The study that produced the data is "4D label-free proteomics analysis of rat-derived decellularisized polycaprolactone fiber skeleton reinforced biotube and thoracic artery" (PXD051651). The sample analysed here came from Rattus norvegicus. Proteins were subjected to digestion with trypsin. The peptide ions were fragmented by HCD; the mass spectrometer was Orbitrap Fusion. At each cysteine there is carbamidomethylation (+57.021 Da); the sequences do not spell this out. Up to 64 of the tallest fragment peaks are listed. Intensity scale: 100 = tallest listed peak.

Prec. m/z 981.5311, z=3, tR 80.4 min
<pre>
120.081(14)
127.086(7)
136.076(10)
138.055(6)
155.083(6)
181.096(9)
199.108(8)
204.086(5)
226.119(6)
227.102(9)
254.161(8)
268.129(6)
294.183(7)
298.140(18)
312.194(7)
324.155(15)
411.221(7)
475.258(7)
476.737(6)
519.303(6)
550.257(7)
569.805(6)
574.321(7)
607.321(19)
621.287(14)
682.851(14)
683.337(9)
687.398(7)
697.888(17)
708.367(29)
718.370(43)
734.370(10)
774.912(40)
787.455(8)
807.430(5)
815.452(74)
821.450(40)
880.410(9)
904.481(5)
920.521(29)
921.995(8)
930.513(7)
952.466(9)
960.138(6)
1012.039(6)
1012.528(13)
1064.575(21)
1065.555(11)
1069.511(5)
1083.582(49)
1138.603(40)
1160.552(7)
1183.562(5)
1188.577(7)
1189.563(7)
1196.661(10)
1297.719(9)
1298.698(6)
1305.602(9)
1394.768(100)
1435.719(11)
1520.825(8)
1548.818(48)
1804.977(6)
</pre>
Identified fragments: y12 1394.77, b8 815.45, y9 1083.58, b15 1548.82, b14^2 718.37, y7 821.45, b15^2 774.91, b11 1138.60, y8 920.52, y6 708.37, y19^2 1064.58, y5 607.32, internal PEA 298.14, y12^2 697.89, internal PPE 324.16, b13^2 682.85, internal PPEPEA 621.29, b14 1435.72, Y immonium 136.08, y10 1196.66, internal PE 227.10, y11 1297.72, internal PT-18 181.10, a15 1520.83, internal PT 199.11, a8 787.46, b2 254.16, b18-17^2 922.00, b18^2 930.51, internal LPT 312.19, internal LPT-18 294.18, internal PTIYV 574.32, internal PTIY 475.26, internal PEAL 411.22, b7 687.40, b11^2 569.81, b5 519.30, internal QP 226.12, b19^2 1012.04, y16 1804.98
What it could be:
- RPPPAPAQPPEPEALPTIYVITPTYAR (98%)
Calculated monoisotopic mass: 2941.5702 Da | Precursor error: +0.4 ppm | Bonds covered: 15 of 26 | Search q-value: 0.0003 | Measured neutral mass: 2941.571 Da | Order not shown by the fragments: R1-P2, P3-A5, P6-A7, P9-E11, P12-E13, P23-R27